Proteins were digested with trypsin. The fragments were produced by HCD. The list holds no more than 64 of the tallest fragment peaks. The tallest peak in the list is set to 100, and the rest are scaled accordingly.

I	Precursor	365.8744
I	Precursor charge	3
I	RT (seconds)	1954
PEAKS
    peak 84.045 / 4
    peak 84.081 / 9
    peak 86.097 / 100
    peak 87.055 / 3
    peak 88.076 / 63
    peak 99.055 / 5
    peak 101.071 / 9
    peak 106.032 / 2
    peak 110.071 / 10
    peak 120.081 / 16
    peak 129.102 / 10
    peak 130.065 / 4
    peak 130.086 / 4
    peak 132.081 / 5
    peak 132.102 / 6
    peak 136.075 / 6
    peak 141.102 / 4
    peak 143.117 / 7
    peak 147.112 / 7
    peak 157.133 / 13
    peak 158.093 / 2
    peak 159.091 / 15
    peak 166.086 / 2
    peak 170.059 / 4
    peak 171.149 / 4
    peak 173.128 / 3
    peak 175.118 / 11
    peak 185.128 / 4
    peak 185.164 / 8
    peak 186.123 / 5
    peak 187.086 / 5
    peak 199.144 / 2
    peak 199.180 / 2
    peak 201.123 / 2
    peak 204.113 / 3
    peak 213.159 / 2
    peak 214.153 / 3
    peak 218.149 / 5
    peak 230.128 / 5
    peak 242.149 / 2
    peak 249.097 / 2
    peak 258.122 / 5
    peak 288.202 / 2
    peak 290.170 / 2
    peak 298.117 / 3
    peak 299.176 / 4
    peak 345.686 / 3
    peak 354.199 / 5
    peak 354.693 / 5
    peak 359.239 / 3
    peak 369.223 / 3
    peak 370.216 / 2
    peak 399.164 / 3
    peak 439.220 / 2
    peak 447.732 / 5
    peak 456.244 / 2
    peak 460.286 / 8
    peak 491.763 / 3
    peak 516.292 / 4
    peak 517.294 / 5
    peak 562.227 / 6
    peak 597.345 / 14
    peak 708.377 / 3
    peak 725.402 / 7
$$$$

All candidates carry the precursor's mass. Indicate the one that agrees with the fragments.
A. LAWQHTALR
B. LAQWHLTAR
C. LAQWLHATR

A, LAWQHTALR. b and y ion matches: 10 for A, 7 for B and 6 for C.

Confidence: almost certain
Explained peaks: 84.045 Imm-Q-NH3; 86.097 Imm-L/I; 101.071 Imm-Q; 110.071 Imm-H; 157.133 a2; 158.093 y1-NH3; 159.091 Imm-W; 175.118 y1; 185.128 b2; 230.128 internal AW-CO; 258.122 internal AW; 288.202 y2; 290.170 y5-H2O(2+); 299.176 y5(2+); 354.199 y6-H2O(2+); 354.693 y6-NH3(2+); 359.239 y3; 447.732 y7-NH3(2+); 456.244 y7(2+); 460.286 y4; 491.763 y8(2+); 597.345 y5; 708.377 y6-NH3; 725.402 y6